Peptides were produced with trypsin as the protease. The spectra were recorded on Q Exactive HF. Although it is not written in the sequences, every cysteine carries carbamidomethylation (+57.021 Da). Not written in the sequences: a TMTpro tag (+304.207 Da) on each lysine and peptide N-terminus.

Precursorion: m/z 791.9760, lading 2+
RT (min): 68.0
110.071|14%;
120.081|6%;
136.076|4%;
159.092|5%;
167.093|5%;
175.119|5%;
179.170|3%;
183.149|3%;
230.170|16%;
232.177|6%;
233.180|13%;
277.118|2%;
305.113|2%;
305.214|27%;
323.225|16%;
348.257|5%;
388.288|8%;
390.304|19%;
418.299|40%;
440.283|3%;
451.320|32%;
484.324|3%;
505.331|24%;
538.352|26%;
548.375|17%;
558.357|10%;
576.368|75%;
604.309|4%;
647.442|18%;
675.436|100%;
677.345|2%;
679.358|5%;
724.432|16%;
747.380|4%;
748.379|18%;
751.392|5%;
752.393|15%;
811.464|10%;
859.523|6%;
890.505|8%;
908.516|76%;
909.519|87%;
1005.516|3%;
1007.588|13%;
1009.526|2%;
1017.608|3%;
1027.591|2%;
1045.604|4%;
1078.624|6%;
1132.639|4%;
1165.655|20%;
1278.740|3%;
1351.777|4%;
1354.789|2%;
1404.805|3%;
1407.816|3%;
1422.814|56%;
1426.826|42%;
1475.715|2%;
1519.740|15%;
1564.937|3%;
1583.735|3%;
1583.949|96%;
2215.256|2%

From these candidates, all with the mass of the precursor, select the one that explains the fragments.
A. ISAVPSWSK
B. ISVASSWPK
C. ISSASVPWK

The answer is A.

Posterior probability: 0.99
Peak assignments: 451.320 (y1 +K) | 538.352 (y2 +S) | 724.432 (y3 +W) | 811.464 (y4 +S) | 908.516 (y5 +P) | 1007.588 (y6 +V) | 1078.624 (y7 +A) | 1165.655 (y8 +S) | 418.299 (b1 +I) | 505.331 (b2 +S) | 576.368 (b3 +A) | 675.436 (b4 +V) | 859.523 (b6 +PS) | 1045.604 (b7 +W) | 1132.639 (b8 +S) | 890.505 (y5-H2O) | 558.357 (b3-H2O) | 1027.591 (b7-H2O) | 390.304 (a1) | 548.375 (a3) | 647.442 (a4) | 1017.608 (a7) | 159.092 (W immonium) | 305.214 (tag ion) | 909.519 (y5+i)